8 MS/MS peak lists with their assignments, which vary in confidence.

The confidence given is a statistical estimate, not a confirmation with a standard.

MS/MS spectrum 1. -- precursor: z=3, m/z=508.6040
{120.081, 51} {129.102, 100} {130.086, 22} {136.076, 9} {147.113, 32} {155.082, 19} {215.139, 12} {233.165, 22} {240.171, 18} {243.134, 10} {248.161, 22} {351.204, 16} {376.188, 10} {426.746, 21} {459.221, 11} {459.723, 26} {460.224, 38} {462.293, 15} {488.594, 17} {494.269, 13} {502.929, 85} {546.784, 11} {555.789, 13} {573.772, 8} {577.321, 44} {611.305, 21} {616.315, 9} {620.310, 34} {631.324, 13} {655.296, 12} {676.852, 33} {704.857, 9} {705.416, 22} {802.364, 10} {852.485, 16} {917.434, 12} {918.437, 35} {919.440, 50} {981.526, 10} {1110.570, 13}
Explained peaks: none made
Putative peptide: no reliable match
Precursor neutral mass: 1522.790 Da

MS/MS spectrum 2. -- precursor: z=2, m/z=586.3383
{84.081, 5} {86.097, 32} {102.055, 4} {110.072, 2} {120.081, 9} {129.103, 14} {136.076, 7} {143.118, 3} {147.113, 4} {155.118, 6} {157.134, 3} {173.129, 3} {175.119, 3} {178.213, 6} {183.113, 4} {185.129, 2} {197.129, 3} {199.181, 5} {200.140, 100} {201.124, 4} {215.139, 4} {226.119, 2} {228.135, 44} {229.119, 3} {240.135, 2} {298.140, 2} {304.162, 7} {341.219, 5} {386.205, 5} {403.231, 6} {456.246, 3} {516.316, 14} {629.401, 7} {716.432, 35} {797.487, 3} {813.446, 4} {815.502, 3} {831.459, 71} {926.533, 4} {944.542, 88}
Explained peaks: none made
Putative peptide: no reliable match
Precursor neutral mass: 1170.662 Da

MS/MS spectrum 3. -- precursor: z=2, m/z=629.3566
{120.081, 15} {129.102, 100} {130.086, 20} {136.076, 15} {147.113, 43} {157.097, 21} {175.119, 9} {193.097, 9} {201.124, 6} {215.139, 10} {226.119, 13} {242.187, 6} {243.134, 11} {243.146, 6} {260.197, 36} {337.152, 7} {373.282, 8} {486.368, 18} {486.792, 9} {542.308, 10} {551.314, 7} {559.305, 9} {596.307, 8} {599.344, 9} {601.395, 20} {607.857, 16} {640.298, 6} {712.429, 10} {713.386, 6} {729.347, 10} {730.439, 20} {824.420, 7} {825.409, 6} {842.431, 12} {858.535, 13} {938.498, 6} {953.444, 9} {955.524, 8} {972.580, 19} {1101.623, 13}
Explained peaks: y(1)-H2O 129.10, y(1)-NH3 130.09, y(1) 147.11, y(2)-H2O 242.19, y(2) 260.20, y(3) 373.28, y(4) 486.37, y(5) 601.40, b(6)-NH3 640.30
Putative peptide: AN[Deamidated]N[Deamidated]QKVN[Deamidated]LLLK
Confidence: medium, 80%
Could also be: AN[Deamidated]NQ[Deamidated]KVN[Deamidated]LLLK, very low, 10%
The fragments leave the site open.
Precursor neutral mass: 1256.699 Da

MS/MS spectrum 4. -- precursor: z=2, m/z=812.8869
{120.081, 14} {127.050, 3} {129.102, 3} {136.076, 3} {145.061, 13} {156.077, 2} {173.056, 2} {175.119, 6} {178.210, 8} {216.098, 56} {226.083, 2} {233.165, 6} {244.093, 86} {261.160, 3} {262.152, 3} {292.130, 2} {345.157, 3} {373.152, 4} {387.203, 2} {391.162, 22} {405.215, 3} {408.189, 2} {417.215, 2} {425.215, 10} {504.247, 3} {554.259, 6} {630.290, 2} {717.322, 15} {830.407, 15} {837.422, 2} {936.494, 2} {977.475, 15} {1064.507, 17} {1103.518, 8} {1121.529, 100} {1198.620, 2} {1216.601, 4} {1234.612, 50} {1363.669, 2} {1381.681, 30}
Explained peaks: none made
Putative peptide: no peptide assigned
Precursor neutral mass: 1623.759 Da

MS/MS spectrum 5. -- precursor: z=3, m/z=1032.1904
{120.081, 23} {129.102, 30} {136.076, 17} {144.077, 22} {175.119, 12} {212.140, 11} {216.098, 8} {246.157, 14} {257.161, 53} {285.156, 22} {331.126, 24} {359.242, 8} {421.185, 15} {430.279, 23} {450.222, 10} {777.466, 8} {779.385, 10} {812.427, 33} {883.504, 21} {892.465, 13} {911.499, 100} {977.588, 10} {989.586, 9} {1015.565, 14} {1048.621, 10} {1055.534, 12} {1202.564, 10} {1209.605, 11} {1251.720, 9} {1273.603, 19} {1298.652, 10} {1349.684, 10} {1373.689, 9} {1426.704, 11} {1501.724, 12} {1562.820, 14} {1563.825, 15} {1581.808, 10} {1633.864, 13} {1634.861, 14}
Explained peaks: none made
Putative peptide: unassigned
Precursor neutral mass: 3093.549 Da

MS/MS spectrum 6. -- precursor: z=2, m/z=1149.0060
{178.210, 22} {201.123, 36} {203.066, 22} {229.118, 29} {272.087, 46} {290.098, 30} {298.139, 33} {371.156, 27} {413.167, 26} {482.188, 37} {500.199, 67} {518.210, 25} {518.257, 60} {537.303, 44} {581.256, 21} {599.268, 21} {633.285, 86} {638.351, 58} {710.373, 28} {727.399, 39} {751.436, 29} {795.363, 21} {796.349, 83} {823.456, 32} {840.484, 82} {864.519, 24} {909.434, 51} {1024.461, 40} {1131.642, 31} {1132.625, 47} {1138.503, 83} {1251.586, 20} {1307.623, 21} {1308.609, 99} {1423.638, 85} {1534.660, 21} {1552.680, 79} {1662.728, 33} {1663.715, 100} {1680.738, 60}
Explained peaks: a(2) 201.12, int(SD) 203.07, b(2) 229.12, int(SDS-H2O) 272.09, int(SDS) 290.10, b(3)-H2O 298.14, b(4)-H2O 413.17, b(5)-H2O 500.20, b(5) 518.21, y(4) 518.26, b(6)-H2O 599.27, y(5) 633.29, y(6) 796.35, y(7) 909.43, y(8) 1024.46, y(9) 1138.50, y(10) 1251.59, y(11) 1308.61, y(12) 1423.64, y(13)-H2O 1534.66, y(13) 1552.68, y(14)-H2O 1662.73, y(14)-NH3 1663.72, y(14) 1680.74
Putative peptide: EVSDSVQEDGLNDLYN[Deamidated]NQEK
Confidence: fairly high, 95%
Modified residues: deamidation on N16
Chemical formula: C94H145N25O42
Monoisotopic mass: 2295.9979 Da
Backbone bonds with an ion: 13 of 19
Precursor neutral mass: 2295.997 Da
Residues the ladder does not order: E1-V2, S3-S5, N17-K20

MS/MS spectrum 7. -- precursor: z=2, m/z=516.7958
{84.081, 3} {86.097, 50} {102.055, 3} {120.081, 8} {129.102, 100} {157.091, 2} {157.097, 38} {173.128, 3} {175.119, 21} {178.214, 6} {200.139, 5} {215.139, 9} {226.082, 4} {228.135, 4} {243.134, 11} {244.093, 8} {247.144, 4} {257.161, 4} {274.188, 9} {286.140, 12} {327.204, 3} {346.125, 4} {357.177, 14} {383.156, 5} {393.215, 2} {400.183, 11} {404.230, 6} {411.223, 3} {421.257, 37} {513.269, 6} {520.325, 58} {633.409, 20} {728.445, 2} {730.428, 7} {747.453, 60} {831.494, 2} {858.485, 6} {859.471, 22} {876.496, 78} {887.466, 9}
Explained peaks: immonium L/I 86.10, immonium E 102.06, immonium F 120.08, y(1) 175.12, int(NL-CO) 200.14, int(EN-H2O) 226.08, int(NL) 228.14, int(EN) 244.09, int(VF) 247.14, y(2)-NH3 257.16, y(2) 274.19, int(NLV) 327.20, int(ENL) 357.18, y(3)-NH3 404.23, y(3) 421.26, y(4) 520.33, y(5) 633.41, y(6)-NH3 730.43, y(6) 747.45, y(7)-H2O 858.49, y(7)-NH3 859.47, y(7) 876.50
Putative peptide: [Acetyl]-IENLVFVR with an M+1 precursor
Confidence: fairly high, 90%
Modified residues: acetylation on the N-terminus
Chemical formula: C48H78N12O13
Monoisotopic mass: 1030.5811 Da
Backbone bonds with an ion: 7 of 7
Precursor neutral mass: 1031.577 Da (M+1 peak)
Residues the ladder does not order: none

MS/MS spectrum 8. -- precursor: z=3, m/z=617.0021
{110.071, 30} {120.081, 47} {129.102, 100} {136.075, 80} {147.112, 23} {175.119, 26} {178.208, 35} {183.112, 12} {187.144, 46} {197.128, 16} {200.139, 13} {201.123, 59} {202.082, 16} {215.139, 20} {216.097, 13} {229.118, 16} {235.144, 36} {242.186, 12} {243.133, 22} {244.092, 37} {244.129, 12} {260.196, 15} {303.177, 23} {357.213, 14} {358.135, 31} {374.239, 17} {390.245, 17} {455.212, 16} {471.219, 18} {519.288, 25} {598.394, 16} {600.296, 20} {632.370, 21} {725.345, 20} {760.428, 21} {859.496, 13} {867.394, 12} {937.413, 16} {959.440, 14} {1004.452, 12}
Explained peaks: none made
Putative peptide: no reliable match
Precursor neutral mass: 1847.984 Da

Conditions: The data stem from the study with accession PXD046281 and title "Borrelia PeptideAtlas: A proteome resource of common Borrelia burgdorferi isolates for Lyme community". The sample analysed here came from Borreliella burgdorferi. Proteome resource for common Borrelia burgdorferi isolates, built from total proteome, secretome and membrane proteome datasets of laboratory and infective isolates grown under different conditions. These runs cover B31 in stationary phase, surface-biotinylated membrane proteome of B31-5A4, and a high pH fractionated total proteome of B31-5A4.